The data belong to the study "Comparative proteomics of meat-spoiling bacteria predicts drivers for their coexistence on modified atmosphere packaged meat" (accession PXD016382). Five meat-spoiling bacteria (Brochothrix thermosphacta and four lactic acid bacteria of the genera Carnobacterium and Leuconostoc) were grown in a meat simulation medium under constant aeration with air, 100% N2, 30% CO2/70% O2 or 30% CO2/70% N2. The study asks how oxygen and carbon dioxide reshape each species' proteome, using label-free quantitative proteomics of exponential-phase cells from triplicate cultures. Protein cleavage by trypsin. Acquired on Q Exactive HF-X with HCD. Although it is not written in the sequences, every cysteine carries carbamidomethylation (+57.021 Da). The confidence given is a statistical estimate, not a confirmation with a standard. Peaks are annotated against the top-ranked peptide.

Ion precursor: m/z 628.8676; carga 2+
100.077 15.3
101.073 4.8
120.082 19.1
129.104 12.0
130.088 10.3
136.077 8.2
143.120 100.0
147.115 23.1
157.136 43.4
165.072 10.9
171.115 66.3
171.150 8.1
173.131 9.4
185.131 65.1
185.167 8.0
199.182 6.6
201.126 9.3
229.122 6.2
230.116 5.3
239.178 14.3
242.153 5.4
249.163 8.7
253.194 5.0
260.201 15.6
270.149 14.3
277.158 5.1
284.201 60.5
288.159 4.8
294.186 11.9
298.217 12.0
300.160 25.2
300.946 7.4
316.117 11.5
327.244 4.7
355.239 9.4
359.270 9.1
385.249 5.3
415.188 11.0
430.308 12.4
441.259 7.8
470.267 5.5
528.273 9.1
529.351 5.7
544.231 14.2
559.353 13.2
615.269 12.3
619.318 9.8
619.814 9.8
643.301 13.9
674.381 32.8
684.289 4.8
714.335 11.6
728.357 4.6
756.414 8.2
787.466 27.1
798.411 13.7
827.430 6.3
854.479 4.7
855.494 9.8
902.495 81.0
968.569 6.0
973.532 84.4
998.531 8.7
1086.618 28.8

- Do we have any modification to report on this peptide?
  No, none to report.

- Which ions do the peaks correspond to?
  129.104 y1-H2O, 130.088 y1-NH3, 143.120 a2, 147.115 y1, 157.136 int(LA-CO), 171.115 b2, 185.131 int(LA), 201.126 int(DI-CO), 229.122 int(DI), 260.201 y2, 284.201 b3, 298.217 int(ILA), 300.160 int(LAD), 316.117 int(DEA), 327.244 a4, 355.239 b4, 359.270 y3, 415.188 int(ADID), 430.308 y4, 470.267 b5, 559.353 y5, 674.381 y6, 787.466 y7, 827.430 b8, 902.495 y8, 973.532 y9, 1086.618 y10

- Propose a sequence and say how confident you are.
  - GILADIDEAVIK	high